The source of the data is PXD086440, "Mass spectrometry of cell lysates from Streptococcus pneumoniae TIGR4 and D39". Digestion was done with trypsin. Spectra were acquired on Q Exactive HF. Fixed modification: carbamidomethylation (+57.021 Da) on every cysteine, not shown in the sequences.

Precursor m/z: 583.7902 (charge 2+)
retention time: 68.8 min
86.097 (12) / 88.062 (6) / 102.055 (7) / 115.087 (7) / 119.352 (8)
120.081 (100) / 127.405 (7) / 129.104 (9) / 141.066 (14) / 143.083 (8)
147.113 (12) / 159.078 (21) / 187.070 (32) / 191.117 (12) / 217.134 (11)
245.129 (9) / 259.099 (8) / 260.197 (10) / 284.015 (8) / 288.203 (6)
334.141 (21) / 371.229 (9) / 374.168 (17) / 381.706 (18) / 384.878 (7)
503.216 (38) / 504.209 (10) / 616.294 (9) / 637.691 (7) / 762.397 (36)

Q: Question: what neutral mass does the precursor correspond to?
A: 1165.566 Da, which is the difference m/z − 1.00728 multiplied by 2.

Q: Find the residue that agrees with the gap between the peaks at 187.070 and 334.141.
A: Here the gap is 147.071, a match for phenylalanine (F) with its residue mass of 147.068.

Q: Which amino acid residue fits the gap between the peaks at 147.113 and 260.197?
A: The gap is 113.084, which matches leucine or isoleucine (L/I), residue mass 113.084.

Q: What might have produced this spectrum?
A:
* GEFAPFEEIK (0.99)

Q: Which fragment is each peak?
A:
86.097 imm. L/I
102.055 imm. E
120.081 imm. F
129.104 y1-H2O
147.113 y1
159.078 a2
187.070 b2
217.134 int PF-CO
245.129 int PF
260.197 y2
334.141 b3
371.229 y3-H2O
374.168 int PFE
381.706 y6(2+)
503.216 int PFEE
616.294 int PFEEI
762.397 y6

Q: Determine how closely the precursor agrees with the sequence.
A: +0.3 ppm, based on a calculated m/z of 583.7900.

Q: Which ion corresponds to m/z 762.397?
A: The ion observed at m/z 762.397 is y6. It represents the last 6 residues (PFEEIK), charge 1+.

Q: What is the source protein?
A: Choline kinase (pck, A0A0H2ZMW1, Streptococcus pneumoniae), residues 125 to 134.

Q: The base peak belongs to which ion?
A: m/z 120.081 represents imm. F, namely the immonium ion of phenylalanine.